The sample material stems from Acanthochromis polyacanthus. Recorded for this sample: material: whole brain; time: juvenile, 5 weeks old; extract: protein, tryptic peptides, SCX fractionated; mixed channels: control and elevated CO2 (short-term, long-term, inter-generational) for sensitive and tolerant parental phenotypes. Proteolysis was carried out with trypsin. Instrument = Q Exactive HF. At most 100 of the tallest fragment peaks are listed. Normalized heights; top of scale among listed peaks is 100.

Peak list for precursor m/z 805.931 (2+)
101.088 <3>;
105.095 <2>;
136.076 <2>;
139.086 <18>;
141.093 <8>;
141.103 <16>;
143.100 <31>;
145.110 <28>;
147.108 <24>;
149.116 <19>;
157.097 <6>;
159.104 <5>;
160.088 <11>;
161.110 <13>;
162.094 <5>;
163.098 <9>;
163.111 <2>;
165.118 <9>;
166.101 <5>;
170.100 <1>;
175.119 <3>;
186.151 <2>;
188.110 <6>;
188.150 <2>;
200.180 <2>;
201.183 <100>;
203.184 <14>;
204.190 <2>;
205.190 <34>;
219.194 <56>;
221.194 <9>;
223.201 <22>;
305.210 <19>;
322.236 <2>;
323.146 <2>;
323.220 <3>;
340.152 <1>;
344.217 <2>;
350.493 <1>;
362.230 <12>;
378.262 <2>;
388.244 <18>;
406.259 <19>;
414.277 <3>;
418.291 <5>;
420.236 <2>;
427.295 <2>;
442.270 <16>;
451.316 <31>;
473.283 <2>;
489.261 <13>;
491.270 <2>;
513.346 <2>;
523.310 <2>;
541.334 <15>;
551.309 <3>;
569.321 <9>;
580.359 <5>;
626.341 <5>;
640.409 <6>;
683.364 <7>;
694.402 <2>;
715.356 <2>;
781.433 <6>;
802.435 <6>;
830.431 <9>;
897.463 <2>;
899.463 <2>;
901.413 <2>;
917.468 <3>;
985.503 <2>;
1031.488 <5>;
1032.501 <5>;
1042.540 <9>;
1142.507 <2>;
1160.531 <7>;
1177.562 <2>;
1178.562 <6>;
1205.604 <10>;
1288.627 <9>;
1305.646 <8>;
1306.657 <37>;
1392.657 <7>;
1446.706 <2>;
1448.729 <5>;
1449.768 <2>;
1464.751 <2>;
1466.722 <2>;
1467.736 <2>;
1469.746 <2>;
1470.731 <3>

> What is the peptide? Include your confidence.
[iTRAQ8plex]-TYGGFSNEK[iTRAQ8plex] (confidence 0.99)

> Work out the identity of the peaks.
* 136.076 = immonium Y
* 305.210 = cleaved tag
* 378.262 = a1
* 406.259 = b1
* 451.316 = y1
* 551.309 = b2-H2O
* 569.321 = b2
* 580.359 = y2
* 626.341 = b3
* 683.364 = b4
* 694.402 = y3
* 781.433 = y4
* 802.435 = a5
* 830.431 = b5
* 917.468 = b6
* 1042.540 = y7
* 1205.604 = y8